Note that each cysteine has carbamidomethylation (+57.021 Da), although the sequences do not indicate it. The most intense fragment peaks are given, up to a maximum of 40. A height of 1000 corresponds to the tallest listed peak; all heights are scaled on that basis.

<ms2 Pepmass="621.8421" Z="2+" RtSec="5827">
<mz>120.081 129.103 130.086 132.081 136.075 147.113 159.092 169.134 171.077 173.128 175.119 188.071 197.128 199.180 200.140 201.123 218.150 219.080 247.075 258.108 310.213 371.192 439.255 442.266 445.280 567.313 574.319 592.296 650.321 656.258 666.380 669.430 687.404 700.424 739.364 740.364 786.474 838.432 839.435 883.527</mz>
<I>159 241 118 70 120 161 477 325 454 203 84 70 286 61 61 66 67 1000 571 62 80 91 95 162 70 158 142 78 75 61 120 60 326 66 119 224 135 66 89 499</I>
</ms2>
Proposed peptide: DMLPVLEQVAK - 99%
Modified residues: none
Calculated mass: 1241.6690 Da
Mass error: +0.6 ppm
Intensity explained: 66%
Cleavages seen: 8 of 10
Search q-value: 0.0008
Fragment ions:
147.113 y1
218.150 y2
445.280 y4
574.319 y5
687.404 y6
786.474 y7
883.527 y8
442.266 y8++
247.075 b2
129.103 y1-H2O
130.086 y1-NH3
200.140 y2-H2O
201.123 y2-NH3
219.080 a2
169.134 PV-CO internal
197.128 PV internal
258.108 EQ internal
310.213 LPV internal
371.192 LEQ internal
439.255 PVLE internal
567.313 PVLEQ internal
666.380 PVLEQV internal

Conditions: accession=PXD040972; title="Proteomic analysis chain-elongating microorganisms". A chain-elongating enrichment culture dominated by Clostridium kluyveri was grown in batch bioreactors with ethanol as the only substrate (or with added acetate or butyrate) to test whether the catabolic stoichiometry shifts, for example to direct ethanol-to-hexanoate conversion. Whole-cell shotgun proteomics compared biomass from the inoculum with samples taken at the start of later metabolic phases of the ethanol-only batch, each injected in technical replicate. Conditions of this sample: organism: Clostridium kluyveri-dominated enrichment culture; material: cell pellet; medium: mineral medium. Cleavage enzyme: trypsin. Data were collected with HCD fragmentation on Q Exactive.